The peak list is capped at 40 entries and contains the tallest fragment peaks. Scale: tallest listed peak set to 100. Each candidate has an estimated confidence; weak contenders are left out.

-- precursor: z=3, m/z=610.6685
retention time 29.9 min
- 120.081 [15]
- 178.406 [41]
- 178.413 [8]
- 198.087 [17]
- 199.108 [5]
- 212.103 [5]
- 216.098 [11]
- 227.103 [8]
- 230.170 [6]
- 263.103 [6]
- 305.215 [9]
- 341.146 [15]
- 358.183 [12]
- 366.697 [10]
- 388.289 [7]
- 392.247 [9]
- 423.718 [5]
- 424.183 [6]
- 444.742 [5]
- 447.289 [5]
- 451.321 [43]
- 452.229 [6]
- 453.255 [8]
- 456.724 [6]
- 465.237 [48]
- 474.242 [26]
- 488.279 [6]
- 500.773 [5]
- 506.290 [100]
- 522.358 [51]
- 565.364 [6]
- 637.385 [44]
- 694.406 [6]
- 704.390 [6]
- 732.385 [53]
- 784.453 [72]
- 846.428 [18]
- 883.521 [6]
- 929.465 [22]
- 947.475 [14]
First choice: (tmtpro)-SNPENTVFDAK(tmtpro)
Probability: 0.99
Elemental formula: C68[13C]14H130N16[15N]4O26; Theoretical neutral mass: 1828.9816 Da; Mass error: +1.1 ppm; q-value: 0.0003; Source protein: Endoplasmic reticulum chaperone BiP (HSPA5, P11021); Organism: Homo sapiens; Neutral mass: 1828.984 Da
Identified fragments: b2 (506.290) | y4 (784.453) | b4 (732.385) | y2 (522.358) | y3 (637.385) | y1 (451.321) | b6-H2O (929.465) | b5 (846.428) | NT-H2O internal (198.087) | imm(F) (120.081) | NPE internal (341.146) | b6 (947.475) | NT internal (216.098) | tag ion (305.215) | b1 (392.247) | PE internal (227.103) | a4 (704.390) | y5 (883.521) | FD internal (263.103) | b2-H2O (488.279) | NP internal (212.103) | PE-CO internal (199.108)

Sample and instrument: Sampled organism(s): Homo sapiens. Sample details: strain: HCT116; material: cell lysate; extract: soluble fraction after 48-58 °C heat gradient; multiplexed treatments: water control, O-acetyl-ADP-ribose, ADP-ribose, nicotinamide, NAD, AMP (1 mM each). The peptides result from digestion with trypsin. Spectra were acquired by HCD fragmentation; the instrument was Orbitrap Fusion Lumos.